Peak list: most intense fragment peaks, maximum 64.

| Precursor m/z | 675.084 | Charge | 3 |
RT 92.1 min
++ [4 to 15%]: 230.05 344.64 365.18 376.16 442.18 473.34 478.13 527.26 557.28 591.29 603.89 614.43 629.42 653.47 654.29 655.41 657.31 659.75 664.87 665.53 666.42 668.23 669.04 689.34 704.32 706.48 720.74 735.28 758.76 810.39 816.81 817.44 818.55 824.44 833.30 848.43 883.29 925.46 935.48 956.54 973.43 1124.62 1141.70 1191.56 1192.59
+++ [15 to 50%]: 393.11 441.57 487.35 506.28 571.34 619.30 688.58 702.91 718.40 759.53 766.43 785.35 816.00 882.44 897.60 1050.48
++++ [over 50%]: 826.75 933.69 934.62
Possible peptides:
- [TMT6plex]-YLIVVRPAPPPSQK[TMT6plex] (firm)
PTMs: a TMT 6/10/11-plex tag on the N-terminus and a TMT 6/10/11-plex tag on K14
Theoretical neutral mass: 2022.2396 Da
Matched intensity: 41%
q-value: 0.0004
Source protein: Target of Nesh-SH3 (ABI3BP, Q7Z7G0)
Taxon: Homo sapiens
Precursor neutral mass: 2022.230 Da
Marked peaks:
* 376.16 = y1
* 344.64 = y4 2+
* 785.35 = y5
* 882.44 = y6
* 1050.48 = y8
* 603.89 = y9 2+
* 653.47 = y10 2+
* 702.91 = y11 2+
* 759.53 = y12 2+
* 816.00 = y13 2+
* 393.11 = b1
* 506.28 = b2
* 619.30 = b3
* 718.40 = b4
* 817.44 = b5
* 973.43 = b6
* 487.35 = b6 2+
* 1141.70 = b8
* 571.34 = b8 2+
* 668.23 = b10 2+
* 824.44 = b13 2+
* 956.54 = b6-NH3
* 1124.62 = b8-NH3
* 365.18 = a1
* 818.55 = b5 isotope
* 883.29 = y6 isotope

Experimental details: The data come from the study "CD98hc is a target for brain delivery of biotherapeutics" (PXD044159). The sample was taken from Homo sapiens. The proteins had been digested by trypsin. The instrument in this experiment was Orbitrap Fusion; ions were fragmented by CID. Fragment masses are of low resolution, good to about 0.5 m/z.